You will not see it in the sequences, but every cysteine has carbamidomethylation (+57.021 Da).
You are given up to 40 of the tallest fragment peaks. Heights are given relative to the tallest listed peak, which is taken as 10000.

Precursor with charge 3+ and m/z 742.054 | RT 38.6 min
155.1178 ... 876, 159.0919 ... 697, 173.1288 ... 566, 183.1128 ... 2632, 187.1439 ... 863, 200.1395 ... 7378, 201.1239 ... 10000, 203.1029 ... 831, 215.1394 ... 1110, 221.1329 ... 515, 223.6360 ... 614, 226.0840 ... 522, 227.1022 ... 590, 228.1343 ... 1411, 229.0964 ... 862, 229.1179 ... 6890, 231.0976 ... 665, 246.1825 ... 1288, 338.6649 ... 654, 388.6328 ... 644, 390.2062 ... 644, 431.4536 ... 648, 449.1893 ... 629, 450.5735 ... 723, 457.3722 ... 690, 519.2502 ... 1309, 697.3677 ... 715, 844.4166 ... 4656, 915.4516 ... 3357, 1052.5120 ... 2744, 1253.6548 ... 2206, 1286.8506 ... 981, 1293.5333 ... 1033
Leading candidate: DLLTTSDIISIHAPLN(+0.98)ENTR
Probability: 0.85
Elemental formula: C95H158N26O35; Theoretical neutral mass: 2223.1383 Da; Cleavages seen: 6 of 19; Order not shown by the fragments: D1-L2, L3-I11, P14-N16, N18-R20
Ion assignments:
| m/z | ion |
|---|---|
| 390.2062 | y3 |
| 519.2502 | y4 |
| 844.4166 | y7 |
| 915.4516 | y8 |
| 1052.5120 | y9 |
| 229.1179 | b2 |
| 201.1239 | a2 |
| 187.1439 | int(LT-CO) |
| 203.1029 | int(TT) |
| 215.1394 | int(LT) |

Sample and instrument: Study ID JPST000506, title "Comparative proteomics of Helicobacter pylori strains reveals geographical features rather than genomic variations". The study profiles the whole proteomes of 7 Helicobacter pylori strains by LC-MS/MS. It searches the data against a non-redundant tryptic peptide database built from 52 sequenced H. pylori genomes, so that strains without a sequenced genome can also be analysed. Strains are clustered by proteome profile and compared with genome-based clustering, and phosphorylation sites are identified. The sample: organism: Helicobacter pylori. Enzyme: trypsin.